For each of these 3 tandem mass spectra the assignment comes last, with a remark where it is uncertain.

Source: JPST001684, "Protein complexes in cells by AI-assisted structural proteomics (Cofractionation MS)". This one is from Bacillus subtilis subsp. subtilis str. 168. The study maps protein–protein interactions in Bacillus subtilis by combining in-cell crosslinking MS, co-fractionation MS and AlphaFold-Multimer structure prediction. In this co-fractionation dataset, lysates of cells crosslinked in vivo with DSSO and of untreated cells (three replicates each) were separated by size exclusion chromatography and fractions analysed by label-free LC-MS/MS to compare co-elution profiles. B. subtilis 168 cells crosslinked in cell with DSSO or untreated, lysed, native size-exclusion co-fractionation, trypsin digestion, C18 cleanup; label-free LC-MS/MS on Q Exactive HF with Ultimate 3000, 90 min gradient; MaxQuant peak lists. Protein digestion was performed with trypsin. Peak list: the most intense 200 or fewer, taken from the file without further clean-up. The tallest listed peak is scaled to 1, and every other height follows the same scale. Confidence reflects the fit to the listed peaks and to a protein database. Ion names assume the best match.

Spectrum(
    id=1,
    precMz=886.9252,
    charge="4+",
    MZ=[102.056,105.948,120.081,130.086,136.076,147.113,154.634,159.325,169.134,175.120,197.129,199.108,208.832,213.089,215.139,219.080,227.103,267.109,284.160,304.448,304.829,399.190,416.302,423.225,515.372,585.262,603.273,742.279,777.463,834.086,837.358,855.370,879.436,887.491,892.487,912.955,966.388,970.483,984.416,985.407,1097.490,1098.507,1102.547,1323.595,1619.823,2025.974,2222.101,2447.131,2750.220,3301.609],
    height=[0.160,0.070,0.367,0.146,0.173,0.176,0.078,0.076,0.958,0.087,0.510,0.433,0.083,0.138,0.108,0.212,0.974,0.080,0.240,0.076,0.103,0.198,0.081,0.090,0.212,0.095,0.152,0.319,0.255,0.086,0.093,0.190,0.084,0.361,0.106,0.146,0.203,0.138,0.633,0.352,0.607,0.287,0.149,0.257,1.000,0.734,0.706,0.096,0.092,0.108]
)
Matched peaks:
- 102.06: a1
- 120.08: F immonium
- 130.09: y1-NH3
- 147.11: y1
- 169.13: int. PV-CO
- 197.13: int. PV
- 199.11: int. PE-CO
- 213.09: int. PD
- 227.10: int. PE
- 267.11: b2
- 284.16: int. PVS
- 399.19: int. PVSN[+0.9840]
- 416.30: y3
- 423.23: int. PEPV
- 515.37: y4
- 742.28: b6
- 777.46: y6
- 837.36: b7-H2O
- 855.37: b7
- 892.49: y7
- 966.39: b8-H2O
- 984.42: b8
- 1097.49: b9
- 1102.55: y20-H2O 2+
- 1323.60: b11
- 1619.82: y14
- 2025.97: y18
- 2222.10: y20
- 2750.22: b25-H2O
Best candidate: EHTAC[+71.0371]EIELPEPVSN[+0.9840]GFPDVDTSIDFDVLRK (prob. 40%)

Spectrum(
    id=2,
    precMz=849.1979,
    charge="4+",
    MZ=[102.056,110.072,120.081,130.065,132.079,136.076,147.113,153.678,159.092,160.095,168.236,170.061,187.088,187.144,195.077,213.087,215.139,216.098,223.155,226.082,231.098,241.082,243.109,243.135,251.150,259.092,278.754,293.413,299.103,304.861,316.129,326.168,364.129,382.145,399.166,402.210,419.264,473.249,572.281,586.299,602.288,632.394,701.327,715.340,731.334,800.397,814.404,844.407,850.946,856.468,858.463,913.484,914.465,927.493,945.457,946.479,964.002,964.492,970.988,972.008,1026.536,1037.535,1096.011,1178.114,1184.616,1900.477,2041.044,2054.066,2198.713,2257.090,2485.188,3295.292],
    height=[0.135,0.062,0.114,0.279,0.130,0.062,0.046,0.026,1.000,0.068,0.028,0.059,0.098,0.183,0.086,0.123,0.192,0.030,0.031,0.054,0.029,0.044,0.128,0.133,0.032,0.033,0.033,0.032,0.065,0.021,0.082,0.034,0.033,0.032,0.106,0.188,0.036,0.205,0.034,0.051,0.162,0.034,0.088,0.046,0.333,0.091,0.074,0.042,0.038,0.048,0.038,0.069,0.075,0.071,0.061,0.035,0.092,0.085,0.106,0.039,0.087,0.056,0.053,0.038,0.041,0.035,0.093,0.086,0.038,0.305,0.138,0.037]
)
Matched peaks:
- 102.06: E immonium
- 120.08: F immonium
- 136.08: Y immonium
- 215.14: a2
- 243.14: b2
- 572.28: y4
- 701.33: y5
- 800.40: y6
- 850.95: b15 2+
- 913.48: y7
- 964.00: b17 2+
- 1184.62: b21 2+
Best candidate: LEGTFTRLPERSELAPEINE(+14.02)ALIVEFYSR (prob. 35%)

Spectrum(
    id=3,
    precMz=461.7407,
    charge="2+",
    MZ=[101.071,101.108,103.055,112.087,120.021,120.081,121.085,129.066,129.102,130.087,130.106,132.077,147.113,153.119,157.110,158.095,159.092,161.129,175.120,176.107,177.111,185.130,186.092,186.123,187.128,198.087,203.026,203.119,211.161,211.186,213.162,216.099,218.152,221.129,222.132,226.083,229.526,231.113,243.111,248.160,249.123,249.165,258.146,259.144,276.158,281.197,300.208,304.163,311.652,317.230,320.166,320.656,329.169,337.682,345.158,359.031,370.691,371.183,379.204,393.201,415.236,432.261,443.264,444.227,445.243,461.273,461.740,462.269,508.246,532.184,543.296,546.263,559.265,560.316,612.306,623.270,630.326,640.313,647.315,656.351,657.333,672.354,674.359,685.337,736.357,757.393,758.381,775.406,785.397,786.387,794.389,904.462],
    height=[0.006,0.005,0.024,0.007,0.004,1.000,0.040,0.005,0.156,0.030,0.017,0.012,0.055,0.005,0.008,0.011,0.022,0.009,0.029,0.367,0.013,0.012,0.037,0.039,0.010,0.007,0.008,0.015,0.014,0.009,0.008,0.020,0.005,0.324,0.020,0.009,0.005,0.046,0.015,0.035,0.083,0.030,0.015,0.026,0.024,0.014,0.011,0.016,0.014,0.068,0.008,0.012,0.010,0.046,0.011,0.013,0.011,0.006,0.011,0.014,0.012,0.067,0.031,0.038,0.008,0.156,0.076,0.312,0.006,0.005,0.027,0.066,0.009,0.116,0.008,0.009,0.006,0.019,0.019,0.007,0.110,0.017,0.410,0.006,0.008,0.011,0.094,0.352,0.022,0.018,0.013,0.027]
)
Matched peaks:
- 101.07: Q immonium
- 101.11: K immonium
- 120.08: F immonium
- 121.09: F immonium isotope
- 129.10: y1-H2O
- 130.09: y1-NH3
- 130.11: y1-H2O isotope
- 147.11: y1
- 198.09: int. TN-H2O
- 216.10: int. TN
- 221.13: a2
- 222.13: a2 isotope
- 231.11: b2-H2O
- 243.11: int. NQ
- 249.12: b2
- 317.23: y2
- 329.17: y5-NH3 2+
- 337.68: y5 2+
- 345.16: b3-H2O
- 379.20: y6-H2O 2+
- 432.26: y3
- 461.74: prec 2+
- 560.32: y4
- 656.35: y5-H2O
- 657.33: y5-NH3
- 674.36: y5
- 757.39: y6-H2O
- 758.38: y6-NH3
- 775.41: y6
Best candidate: FTNQDR(+14.02)K (prob. 90%)
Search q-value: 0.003